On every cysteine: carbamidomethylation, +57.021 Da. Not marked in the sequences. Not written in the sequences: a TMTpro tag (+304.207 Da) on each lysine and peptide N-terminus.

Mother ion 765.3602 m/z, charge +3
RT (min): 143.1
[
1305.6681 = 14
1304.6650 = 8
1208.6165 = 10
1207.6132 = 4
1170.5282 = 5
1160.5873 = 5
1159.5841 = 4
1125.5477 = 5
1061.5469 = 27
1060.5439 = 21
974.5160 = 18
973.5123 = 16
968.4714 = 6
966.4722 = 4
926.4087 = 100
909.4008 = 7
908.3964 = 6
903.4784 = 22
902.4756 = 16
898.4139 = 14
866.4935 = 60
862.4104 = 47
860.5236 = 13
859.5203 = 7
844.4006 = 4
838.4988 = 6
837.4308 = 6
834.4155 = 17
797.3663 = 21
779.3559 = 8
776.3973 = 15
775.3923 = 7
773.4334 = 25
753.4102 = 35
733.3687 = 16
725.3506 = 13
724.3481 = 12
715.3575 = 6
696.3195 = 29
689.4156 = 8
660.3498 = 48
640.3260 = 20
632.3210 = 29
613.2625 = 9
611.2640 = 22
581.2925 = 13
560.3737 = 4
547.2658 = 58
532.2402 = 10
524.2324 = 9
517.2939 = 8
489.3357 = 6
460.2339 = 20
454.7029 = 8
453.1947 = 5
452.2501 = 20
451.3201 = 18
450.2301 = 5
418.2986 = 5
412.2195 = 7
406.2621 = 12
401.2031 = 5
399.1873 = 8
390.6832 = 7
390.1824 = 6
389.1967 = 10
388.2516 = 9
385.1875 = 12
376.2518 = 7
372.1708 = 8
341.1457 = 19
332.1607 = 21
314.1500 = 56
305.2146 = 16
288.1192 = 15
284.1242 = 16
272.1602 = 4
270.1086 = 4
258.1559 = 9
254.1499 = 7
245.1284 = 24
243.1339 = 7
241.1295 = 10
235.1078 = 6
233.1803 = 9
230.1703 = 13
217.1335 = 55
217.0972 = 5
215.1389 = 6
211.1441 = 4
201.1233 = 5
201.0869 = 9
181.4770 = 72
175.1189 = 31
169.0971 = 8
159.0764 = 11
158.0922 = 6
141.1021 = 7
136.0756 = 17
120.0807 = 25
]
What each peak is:
926.41	b5
547.27	y5-64
314.15	internal-PFS-18
660.35	y6-64
862.41	b5-64
175.12	y1
696.32	b3
632.32	b3-64
1061.55	y10-64 isotope
120.08	immonium F
773.43	y7-64
611.26	y5
1060.54	y10-64
797.37	b4
332.16	internal-PFS
452.25	b1
460.23	y4-64
974.52	y9-64 isotope
902.48	y8-64
733.37	b4-64
305.21	whole tag
973.51	y9-64
288.12	internal-SAE
898.41	a5
581.29	b2
724.35	y6
532.24	internal-PFSAE
389.20	y3-64
524.23	y4
258.16	y2-64
779.36	b4-18
517.29	b2-64
1304.67	y12-64
254.15	internal-LSA-18
837.43	y7
908.40	b5-18
158.09	y1-17
401.20	internal-SAEL
1170.53	b7
453.19	y3
272.16	internal-LSA
966.47	y8
270.11	internal-SAE-18
1207.61	y11-64
Suggested sequence: M(+15.99)EDTEPFSAELLSAMM(+15.99)R
Match confidence: 55%
Not ruled out: M(+15.99)EDTEPFSAELLSAM(+15.99)MR, 45%
Observed mass: 2293.059 Da

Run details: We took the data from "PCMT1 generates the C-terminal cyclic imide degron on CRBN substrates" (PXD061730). The study's record names Homo sapiens and Mus musculus. Digestion protease: trypsin. Mass spectrometer Orbitrap Eclipse, fragmentation HCD.